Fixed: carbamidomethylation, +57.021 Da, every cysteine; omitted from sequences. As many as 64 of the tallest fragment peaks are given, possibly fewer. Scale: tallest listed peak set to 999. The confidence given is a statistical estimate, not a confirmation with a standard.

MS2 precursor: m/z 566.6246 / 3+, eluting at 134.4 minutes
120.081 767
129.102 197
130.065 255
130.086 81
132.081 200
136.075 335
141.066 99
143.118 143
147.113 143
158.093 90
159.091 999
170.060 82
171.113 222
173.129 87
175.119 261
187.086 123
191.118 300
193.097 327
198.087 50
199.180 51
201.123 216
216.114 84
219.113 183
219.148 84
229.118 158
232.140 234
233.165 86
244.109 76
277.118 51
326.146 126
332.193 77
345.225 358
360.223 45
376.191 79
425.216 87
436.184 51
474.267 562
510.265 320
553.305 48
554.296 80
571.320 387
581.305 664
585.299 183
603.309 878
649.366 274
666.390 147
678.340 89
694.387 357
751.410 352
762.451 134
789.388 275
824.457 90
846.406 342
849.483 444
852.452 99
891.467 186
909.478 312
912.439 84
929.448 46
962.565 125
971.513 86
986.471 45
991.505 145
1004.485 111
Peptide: (pyro)-QRLEALGTGWEELGR 99%
Mods: cyclisation to pyroglutamate on the N-terminus
Elemental formula: C74H116N22O24
Calculated mass: 1696.8533 Da
Explained intensity: 57%
Bonds covered: 12 of 14
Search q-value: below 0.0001
Protein match: Spectrin beta chain (Sptbn2, Q68FG2)
Residues: 1145-1159
Organism: Mus musculus
Matched peaks:
159.091,Imm-W
603.309,y5
581.305,b5
474.267,y4
345.225,y3
694.387,b6
751.410,b7
846.406,y7
510.265,b4
909.478,b9
191.118,b3++
789.388,y6
175.119,y1
232.140,y2
171.113,internal LG
891.467,b9-H2O
585.299,y5-H2O
666.390,a6
143.118,internal LG-CO
1004.485,y9
852.452,b8
824.457,a8
158.093,y1-NH3
216.114,internal GW-CO
244.109,internal GW
553.305,a5
929.448,y8-H2O
986.471,y9-H2O

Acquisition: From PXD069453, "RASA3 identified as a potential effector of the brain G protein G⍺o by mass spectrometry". Sample species: Mus musculus. Conditions of this sample: material: whole brain lysate immunoprecipitate; treatment: anti-Gαo IP, GDP; dose: 100 µM nucleotide; extract: gel plug in-gel tryptic digest. Cleaved with trypsin. Instrument for these spectra: Q Exactive Plus.